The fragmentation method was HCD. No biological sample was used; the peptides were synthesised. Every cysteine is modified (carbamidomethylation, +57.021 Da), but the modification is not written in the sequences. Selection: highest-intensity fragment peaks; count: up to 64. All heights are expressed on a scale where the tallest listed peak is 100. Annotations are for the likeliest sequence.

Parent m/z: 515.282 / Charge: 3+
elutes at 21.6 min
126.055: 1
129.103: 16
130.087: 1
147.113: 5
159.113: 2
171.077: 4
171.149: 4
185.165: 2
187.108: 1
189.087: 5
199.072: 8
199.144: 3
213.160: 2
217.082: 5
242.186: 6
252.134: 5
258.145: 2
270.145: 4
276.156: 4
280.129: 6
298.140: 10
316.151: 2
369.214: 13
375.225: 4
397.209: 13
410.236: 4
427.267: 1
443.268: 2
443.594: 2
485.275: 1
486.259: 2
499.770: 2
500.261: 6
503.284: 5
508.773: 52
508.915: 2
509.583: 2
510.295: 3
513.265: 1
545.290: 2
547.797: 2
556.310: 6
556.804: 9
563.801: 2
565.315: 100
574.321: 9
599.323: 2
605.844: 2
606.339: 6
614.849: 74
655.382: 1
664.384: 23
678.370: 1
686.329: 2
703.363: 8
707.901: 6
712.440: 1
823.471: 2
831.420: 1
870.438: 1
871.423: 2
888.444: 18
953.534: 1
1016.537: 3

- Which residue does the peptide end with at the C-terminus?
  Lysine (K)

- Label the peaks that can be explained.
  147.113 y1; 276.156 y2; 375.225 y3; 503.284 y4; 574.321 y5; 703.363 y6; 831.420 y7; 888.444 y8; 1016.537 y9; 508.773 y9++; 565.315 y10++; 614.849 y11++; 410.236 y11+++; 664.384 y12++; 707.901 y13++; 217.082 b2; 316.151 b3; 129.103 y1-H2O; 130.087 y1-NH3; 258.145 y2-H2O; 485.275 y4-H2O; 486.259 y4-NH3; 556.310 y5-H2O; 870.438 y8-H2O; 871.423 y8-NH3; 499.770 y9-H2O++; 500.261 y9-NH3++; 556.804 y10-NH3++; 605.844 y11-H2O++; 606.339 y11-NH3++; 655.382 y12-H2O++; 199.072 b2-H2O; 298.140 b3-H2O; 397.209 b4-H2O; 510.295 b5-H2O; 823.471 b8-H2O; 189.087 a2; 159.113 internal SV-CO; 171.149 internal VV-CO; 185.165 internal VL-CO; 187.108 internal SV; 199.144 internal VV; 213.160 internal VL; 242.186 internal LK; 427.267 internal LKGQ

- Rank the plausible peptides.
  ESVVLKGQEAQVEK
Assignment confidence: high